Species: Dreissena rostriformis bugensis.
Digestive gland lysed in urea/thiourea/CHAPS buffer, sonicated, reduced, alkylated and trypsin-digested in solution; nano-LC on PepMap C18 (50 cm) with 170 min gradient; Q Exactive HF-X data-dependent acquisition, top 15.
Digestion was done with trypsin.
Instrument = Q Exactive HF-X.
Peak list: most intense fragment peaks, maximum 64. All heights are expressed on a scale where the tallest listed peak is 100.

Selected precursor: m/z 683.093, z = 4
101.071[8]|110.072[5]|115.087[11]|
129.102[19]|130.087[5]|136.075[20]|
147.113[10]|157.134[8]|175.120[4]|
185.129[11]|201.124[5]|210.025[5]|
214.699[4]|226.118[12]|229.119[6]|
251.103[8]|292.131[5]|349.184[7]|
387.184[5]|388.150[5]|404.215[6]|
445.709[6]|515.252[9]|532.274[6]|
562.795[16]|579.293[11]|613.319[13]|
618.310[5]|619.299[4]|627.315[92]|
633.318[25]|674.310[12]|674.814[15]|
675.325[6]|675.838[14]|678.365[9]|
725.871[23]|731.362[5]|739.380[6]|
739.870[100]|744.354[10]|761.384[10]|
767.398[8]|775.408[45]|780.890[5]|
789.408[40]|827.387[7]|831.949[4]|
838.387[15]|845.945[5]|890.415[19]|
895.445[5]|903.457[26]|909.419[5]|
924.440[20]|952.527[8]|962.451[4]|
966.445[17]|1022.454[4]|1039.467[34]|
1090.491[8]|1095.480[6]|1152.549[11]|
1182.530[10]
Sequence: RQTEIRPGGEEPQVIDYQTQQEK [0.99]
Modifications: none; Elemental formula: C115H185N35O42; Bonds covered: 13 of 22; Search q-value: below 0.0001; Residues whose order the peaks leave open: R1-E4, I5-E10, Q21-E22
Annotation: {"b13 2+": 739.870, "b11 2+": 627.315, "b14 2+": 789.408, "y8": 1039.467, "b16 2+": 903.457, "y5": 633.318, "y7": 924.440, "immonium Y": 136.075, "y1-H2O": 129.102, "b10 2+": 562.795, "b12 2+": 675.838, "internal PQ": 226.118, "y9": 1152.549, "y1": 147.113, "y6-NH3": 744.354, "y6": 761.384, "b4": 515.252, "immonium Q": 101.071, "y3": 404.215, "internal ID": 229.119, "y4": 532.274, "y1-NH3": 130.087, "b15 2+": 845.945, "b13-NH3 2+": 731.362, "internal ID-CO": 201.124, "b14-NH3 2+": 780.890, "internal YQ": 292.131, "b11-H2O 2+": 618.310, "y3-NH3": 387.184, "y8-NH3": 1022.454}
Looks chimeric with: LASEGAC[+57.0215]VMVSSR (2+), giving y1 175.120, b2 185.129, y3 349.184, y5 579.293, y7 838.387, y9 966.445, y11 1182.530